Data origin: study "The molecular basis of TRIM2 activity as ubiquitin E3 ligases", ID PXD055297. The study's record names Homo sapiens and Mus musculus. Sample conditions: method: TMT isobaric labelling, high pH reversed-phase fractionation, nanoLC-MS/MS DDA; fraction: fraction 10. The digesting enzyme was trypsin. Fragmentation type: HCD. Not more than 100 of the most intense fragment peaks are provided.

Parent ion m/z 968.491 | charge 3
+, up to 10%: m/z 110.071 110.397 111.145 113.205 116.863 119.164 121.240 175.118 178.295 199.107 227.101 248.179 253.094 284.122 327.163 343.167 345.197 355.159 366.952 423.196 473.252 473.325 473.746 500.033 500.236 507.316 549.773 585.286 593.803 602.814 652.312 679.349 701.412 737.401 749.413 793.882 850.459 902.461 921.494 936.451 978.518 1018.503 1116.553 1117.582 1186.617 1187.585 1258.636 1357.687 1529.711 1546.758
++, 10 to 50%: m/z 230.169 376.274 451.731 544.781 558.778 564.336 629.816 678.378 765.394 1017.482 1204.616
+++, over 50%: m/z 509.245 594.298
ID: (tmt)-DYSGLHDVAAVGDGLPEGATANGMK(tmt) - 99%
Modified residues: a TMT 6/10/11-plex tag on the N-terminus and a TMT 6/10/11-plex tag on K25; Share of listed intensity explained: 88%; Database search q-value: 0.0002; Precursor neutral mass: 2902.451 Da; Residues whose order the peaks leave open: Y2-G4, G12-G14, P16-E17
Annotated peaks:
509.25 → b7++
594.30 → b9++
558.78 → b8++
1204.62 → y10
765.39 → b5
629.82 → b10++
376.27 → y1
230.17 → intact tag
451.73 → b6++
1017.48 → b7
678.38 → y4
564.34 → y3
1187.59 → b9
850.46 → y6
737.40 → a5
978.52 → y8
749.41 → y5
652.31 → b4
110.07 → immonium H
1258.64 → b10
284.12 → int. PEG
253.09 → int. HD
507.32 → y2
1116.55 → b8
602.81 → y10++
679.35 → b11++
345.20 → b1
355.16 → int. PEGA
921.49 → y7
902.46 → b6
793.88 → b14++
1018.50 → b19-H2O++
423.20 → int. GLHD
593.80 → y10-H2O++
1117.58 → y21-H2O++
1546.76 → y14
1186.62 → y10-H2O
500.24 → b7-H2O++
199.11 → int. PE-CO
549.77 → b8-H2O++
227.10 → int. PE
1357.69 → b11
585.29 → b9-H2O++